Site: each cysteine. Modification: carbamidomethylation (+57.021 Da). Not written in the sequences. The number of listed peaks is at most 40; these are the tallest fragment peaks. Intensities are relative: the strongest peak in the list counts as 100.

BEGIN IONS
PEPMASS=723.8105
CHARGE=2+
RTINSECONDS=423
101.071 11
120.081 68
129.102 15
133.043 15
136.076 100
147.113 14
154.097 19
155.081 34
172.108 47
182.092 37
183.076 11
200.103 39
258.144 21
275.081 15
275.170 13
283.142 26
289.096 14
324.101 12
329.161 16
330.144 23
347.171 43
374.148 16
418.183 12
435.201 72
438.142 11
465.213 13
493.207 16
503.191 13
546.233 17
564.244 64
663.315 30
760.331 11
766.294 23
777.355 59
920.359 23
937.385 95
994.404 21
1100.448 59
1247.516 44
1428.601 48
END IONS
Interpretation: QAFYCNVECQK, probability 99%
Modified residues: only the fixed ones
Elemental formula: C61H91N17O20S2
Calculated monoisotopic mass: 1445.6068 Da
Precursor error: -0.2 ppm
Bond coverage: 9 of 10
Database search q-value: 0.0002
Explained peaks: 101.071 is a1, 120.081 is Imm-F, 129.102 is y1-H2O, 133.043 is Imm-C(cam), 136.076 is Imm-Y, 147.113 is y1, 172.108 is a2, 182.092 is b2-H2O, 183.076 is b2-NH3, 200.103 is b2, 258.144 is y2-NH3, 275.081 is int. CN, 275.170 is y2, 289.096 is int. CQ, 324.101 is int. YC, 329.161 is b3-H2O, 330.144 is b3-NH3, 347.171 is b3, 374.148 is int. CNV, 435.201 is y3, 438.142 is int. YCN, 493.207 is b4-NH3, 503.191 is int. CNVE, 546.233 is y4-H2O, 564.244 is y4, 663.315 is y5, 760.331 is y6-NH3, 766.294 is b6-H2O, 777.355 is y6, 920.359 is y7-NH3, 937.385 is y7, 994.404 is b8-H2O, 1100.448 is y8, 1247.516 is y9

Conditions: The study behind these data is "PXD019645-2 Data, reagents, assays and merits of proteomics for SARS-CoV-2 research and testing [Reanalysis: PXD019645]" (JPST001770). Proteins were subjected to digestion with trypsin. The mass spectrometer used for acquisition was Orbitrap Fusion Lumos.